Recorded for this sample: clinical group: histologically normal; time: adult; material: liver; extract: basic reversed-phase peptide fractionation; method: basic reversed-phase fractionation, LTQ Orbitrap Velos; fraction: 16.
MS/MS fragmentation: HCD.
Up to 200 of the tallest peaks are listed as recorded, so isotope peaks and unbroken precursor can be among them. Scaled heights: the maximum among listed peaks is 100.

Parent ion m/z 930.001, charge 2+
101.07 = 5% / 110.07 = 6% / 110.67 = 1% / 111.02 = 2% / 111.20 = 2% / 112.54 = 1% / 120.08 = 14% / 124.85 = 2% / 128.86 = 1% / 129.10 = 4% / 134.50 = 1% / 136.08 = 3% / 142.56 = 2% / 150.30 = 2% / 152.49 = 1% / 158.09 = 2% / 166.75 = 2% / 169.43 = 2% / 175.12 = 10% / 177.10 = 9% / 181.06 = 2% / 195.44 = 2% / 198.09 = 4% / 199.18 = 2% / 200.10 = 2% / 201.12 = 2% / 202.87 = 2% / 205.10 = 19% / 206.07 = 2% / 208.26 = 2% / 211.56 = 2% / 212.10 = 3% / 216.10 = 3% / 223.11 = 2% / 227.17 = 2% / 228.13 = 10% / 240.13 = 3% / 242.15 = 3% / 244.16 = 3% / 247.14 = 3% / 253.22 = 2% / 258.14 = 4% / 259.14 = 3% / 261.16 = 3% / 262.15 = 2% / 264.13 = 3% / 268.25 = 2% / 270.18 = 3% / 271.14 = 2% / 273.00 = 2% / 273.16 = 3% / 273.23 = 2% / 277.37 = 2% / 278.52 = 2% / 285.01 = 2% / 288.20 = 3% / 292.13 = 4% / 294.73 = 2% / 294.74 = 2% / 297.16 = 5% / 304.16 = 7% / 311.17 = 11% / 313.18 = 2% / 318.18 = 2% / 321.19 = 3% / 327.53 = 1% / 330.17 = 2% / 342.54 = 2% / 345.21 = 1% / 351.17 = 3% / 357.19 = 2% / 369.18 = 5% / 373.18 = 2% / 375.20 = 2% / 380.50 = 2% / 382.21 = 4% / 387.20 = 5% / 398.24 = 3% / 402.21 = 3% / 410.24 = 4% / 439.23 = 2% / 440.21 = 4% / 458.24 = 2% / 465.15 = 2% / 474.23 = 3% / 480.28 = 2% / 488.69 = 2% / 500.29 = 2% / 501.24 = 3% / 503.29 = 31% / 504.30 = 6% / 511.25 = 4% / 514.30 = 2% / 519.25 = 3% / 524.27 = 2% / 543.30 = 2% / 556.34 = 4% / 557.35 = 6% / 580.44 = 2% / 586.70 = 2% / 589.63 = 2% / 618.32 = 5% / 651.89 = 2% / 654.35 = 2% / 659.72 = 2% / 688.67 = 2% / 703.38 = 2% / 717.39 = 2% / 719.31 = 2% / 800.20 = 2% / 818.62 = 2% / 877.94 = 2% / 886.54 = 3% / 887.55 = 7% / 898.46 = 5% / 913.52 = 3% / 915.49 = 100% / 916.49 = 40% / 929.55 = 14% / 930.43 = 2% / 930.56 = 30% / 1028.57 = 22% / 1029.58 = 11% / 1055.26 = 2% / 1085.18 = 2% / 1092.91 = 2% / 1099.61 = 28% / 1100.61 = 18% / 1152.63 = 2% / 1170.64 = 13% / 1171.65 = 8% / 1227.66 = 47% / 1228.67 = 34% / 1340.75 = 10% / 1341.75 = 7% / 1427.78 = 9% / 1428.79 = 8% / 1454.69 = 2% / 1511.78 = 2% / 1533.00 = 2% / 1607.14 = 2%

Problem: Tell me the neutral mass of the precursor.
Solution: 1857.987 Da, obtained as 2 × (m/z − 1.00728).

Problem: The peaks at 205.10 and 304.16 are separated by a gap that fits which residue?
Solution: A gap of 99.06 fits valine (V), residue mass 99.07.

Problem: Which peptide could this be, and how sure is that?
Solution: GFVQSLGAAIPTVDLQSR (99%)

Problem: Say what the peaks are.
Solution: 915.49 y8, 1227.66 y12, 916.49 y8 isotope, 1228.67 y12 isotope, 503.29 y4, 1099.61 y10, 1028.57 y9, 205.10 b2, 1100.61 y10 isotope, 120.08 imm(F), 1170.64 y11, 1029.58 y9 isotope, 1340.75 y13, 228.13 VQ internal, 175.12 y1, 1427.78 y14, 177.10 a2, 1428.79 y14 isotope, 1171.65 y11 isotope, 1341.75 y13 isotope, 304.16 b3, 504.30 y4 isotope, 101.07 imm(Q), 898.46 y8-NH3, 618.32 y5, 198.09 QS-H2O internal, 258.14 SLG internal, 242.15 LQ internal, 216.10 QS internal, 240.13 SLG-H2O internal, 519.25 b5, 501.24 b5-H2O, 247.14 FV internal, 654.35 PTVDLQ internal, 201.12 SL internal, 262.15 y2, 375.20 FVQ internal, 717.39 y6, 158.09 y1-NH3, 313.18 LGAA internal, 373.18 y3-NH3, 1152.63 y11-H2O, 200.10 GAA internal